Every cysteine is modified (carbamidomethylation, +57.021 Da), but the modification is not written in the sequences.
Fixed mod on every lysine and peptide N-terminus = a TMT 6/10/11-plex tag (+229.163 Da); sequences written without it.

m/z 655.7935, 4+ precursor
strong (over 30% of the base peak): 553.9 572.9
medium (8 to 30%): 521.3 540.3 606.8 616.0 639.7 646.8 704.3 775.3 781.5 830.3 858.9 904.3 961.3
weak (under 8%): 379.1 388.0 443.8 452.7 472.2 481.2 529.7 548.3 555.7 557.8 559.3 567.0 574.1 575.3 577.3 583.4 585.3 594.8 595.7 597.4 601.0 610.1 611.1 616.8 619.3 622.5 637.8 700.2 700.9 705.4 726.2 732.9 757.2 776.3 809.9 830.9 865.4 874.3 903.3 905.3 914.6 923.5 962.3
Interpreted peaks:
559.3,y7++
700.2,y9++ +S[Phospho]D
830.3,y11++ +PY
553.9,y11+++
858.9,y12++ +G
572.9,y12+++
616.0,y13+++ +E
639.7,y14+++ +A
575.3,b3 +TDE
704.3,b4 +E
775.3,b5 +A
904.3,b6 +E
961.3,b7 +G
781.5,y11-H3PO4++
757.2,b5-H2O
705.4,b4 isotope
776.3,b5 isotope
905.3,b6 isotope
962.3,b7 isotope
Suggested sequence: TDEEAEGPYS[Phospho]DNEM[Oxidation]LTHK 95% / TDEEAEGPYSDNEM[Oxidation]LT[Phospho]HK 5%
Formula: C101[13C]8H169N24[15N]2O44PS
Error: -0.2 ppm
Measured neutral mass: 2619.145 Da
Stretches of unproven order: T1-E3, P8-Y9, S10-D11, N12-K18

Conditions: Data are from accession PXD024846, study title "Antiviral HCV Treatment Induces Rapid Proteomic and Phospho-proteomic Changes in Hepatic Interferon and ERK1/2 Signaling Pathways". Organism(s): Homo sapiens. The study asks how the liver proteome and phosphoproteome change when chronic hepatitis C is treated with direct-acting antivirals. Paired liver biopsies from 8 patients, taken before and immediately after treatment, were TMT-labelled and analysed for global proteins and phosphopeptides. Lysates reduced, alkylated, methanol/chloroform precipitated, LysC/trypsin digested, TMT10plex labelled, pooled; Fe-NTA phosphopeptide enrichment; nanoLC C18 Orbitrap, SPS-MS3 (HCD) and a second HCD-MS2 ion-trap analysis. Sample details: material: liver biopsy; clinical group: chronic hepatitis C virus infection; treatment: before and after direct-acting antiviral therapy mixed in TMT plex. MS used: Orbitrap Fusion. Fragment tolerance: 0.5 m/z.